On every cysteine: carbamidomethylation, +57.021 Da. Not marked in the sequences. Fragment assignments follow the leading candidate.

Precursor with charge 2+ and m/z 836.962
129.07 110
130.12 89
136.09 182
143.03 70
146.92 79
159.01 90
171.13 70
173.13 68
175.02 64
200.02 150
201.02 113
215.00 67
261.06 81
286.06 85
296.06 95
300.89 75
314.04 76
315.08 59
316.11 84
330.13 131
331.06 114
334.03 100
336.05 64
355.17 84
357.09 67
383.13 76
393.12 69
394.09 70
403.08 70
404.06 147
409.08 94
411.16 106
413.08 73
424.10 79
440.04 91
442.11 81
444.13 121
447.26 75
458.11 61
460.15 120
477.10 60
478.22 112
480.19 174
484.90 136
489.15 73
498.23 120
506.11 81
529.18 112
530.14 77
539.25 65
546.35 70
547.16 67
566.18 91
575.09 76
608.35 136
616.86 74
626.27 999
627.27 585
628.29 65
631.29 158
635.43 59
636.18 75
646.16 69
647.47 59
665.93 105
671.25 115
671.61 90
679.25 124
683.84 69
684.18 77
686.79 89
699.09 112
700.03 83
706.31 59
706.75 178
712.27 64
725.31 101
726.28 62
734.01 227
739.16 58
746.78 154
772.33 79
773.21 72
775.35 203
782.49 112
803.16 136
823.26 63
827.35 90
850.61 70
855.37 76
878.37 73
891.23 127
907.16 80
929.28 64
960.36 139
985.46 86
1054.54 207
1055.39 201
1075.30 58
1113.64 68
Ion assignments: 146.92 = y1 +K, 529.18 = y5, 626.27 = y6 +P, 725.31 = y7 +V, 1054.54 = y10 +SIE, 665.93 = y12(2+) +YI, 171.13 = b2 +GL, 286.06 = b3 +D, 506.11 = b5 +GY, 706.31 = b7 +IS, 129.07 = y1-H2O, 200.02 = y2-H2O, 314.04 = y3-NH3, 608.35 = y6-H2O, 143.03 = a2, 478.22 = a5, 136.09 = immonium Y, 726.28 = y7 13C
What it could be: {"GLDGYISIEVPPTIAK": 0.99}
Modifications: none
Matched intensity: 25%
Backbone bonds with an ion: 10 of 15
Species: Trichodesmium erythraeum

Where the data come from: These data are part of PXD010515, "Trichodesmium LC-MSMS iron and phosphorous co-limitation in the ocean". Species sampled: Trichodesmium erythraeum IMS101. Conditions of this sample: strain: IMS101. The proteins underwent trypsin digestion. The instrument used was Orbitrap Fusion. Fragment m/z values are accurate only to about 0.5.